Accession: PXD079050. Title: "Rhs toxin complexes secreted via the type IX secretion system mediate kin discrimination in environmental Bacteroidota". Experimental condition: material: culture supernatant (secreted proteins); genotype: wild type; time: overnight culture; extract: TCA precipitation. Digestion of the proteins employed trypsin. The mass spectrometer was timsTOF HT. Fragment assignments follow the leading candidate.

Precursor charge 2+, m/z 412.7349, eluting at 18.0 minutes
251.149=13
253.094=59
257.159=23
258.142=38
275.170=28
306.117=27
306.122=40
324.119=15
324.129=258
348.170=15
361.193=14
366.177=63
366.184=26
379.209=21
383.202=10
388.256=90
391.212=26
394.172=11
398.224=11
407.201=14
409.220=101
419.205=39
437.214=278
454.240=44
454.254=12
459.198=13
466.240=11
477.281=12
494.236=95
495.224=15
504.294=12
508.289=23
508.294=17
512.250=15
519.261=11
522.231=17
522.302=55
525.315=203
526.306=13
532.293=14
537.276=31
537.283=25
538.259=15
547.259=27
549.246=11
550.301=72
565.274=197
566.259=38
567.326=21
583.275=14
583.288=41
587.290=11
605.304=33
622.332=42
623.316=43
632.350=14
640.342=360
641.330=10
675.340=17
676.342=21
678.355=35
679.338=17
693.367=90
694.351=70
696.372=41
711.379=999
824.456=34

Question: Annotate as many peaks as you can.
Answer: 275.170: y2, 388.256: y3, 525.315: y4, 640.342: y5, 711.379: y6, 437.214: b4, 550.301: b5, 678.355: b6, 257.159: y2-H2O, 258.142: y2-NH3, 508.289: y4-NH3, 622.332: y5-H2O, 623.316: y5-NH3, 693.367: y6-H2O, 694.351: y6-NH3, 419.205: b4-H2O, 532.293: b5-H2O, 409.220: a4, 522.302: a5, 251.149: internal HL, 253.094: internal DH, 324.129: internal ADH, 366.177: internal DHL, 379.209: internal HLQ, 494.236: internal DHLQ

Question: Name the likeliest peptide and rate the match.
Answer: IADHLQK (99%)

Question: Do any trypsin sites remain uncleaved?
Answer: No.

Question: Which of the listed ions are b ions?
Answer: b4, b5 and b6.